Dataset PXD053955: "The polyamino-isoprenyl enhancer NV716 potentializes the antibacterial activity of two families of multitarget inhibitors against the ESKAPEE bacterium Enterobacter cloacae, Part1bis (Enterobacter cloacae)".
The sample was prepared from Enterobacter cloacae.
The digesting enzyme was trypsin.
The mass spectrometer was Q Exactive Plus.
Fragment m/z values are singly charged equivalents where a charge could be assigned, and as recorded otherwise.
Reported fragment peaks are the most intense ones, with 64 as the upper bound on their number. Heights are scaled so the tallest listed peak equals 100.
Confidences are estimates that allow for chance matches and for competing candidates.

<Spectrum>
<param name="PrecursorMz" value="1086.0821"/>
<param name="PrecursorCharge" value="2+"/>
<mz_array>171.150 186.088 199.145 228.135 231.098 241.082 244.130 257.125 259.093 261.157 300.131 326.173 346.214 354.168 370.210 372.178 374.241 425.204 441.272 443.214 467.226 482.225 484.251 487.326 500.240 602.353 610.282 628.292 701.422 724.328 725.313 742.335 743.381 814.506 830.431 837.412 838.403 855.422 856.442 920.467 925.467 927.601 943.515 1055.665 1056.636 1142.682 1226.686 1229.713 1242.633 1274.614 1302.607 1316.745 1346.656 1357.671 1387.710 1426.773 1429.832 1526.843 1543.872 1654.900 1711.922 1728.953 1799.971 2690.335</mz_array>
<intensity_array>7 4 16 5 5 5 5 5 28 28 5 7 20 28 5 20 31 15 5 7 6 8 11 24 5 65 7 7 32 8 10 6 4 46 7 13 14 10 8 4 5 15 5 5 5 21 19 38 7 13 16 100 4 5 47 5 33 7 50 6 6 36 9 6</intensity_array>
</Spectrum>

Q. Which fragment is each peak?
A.
y2 +NK: 261.157
y3 +L: 374.241
y4 +I: 487.326
y5 +D: 602.353
y6 +V: 701.422
y7 +L: 814.506
y10 +SQI: 1142.682
y11 +S: 1229.713
y12 +S: 1316.745
y13 +L: 1429.832
y14 +N: 1543.872
y16 +GQ: 1728.953
b2 +EE: 259.093
b3 +L: 372.178
b4 +A: 443.214
b5 +G: 500.240
b6 +Q: 628.292
b7 +N: 742.335
b8 +L: 855.422
b13: 1357.671
y2-NH3: 244.130
y14-NH3: 1526.843
y15-NH3: 1654.900
y16-NH3: 1711.922
b2-H2O: 241.082
b3-H2O: 354.168
b4-H2O: 425.204
b5-H2O: 482.225
b6-H2O: 610.282
b7-H2O: 724.328
b7-NH3: 725.313
b8-H2O: 837.412
b8-NH3: 838.403
a2: 231.098
internal GQ: 186.088
internal NL: 228.135
internal AGQ: 257.125
internal GQN: 300.131
internal LAGQ: 370.210
internal ILVD: 441.272

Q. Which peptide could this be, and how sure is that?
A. {"EELAGQNLSSSQILVDILNK": "near certain"}

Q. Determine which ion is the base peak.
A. Peak at m/z 1316.745, assigned y12: the last 12 residues (SSSQILVDILNK), charge 1+.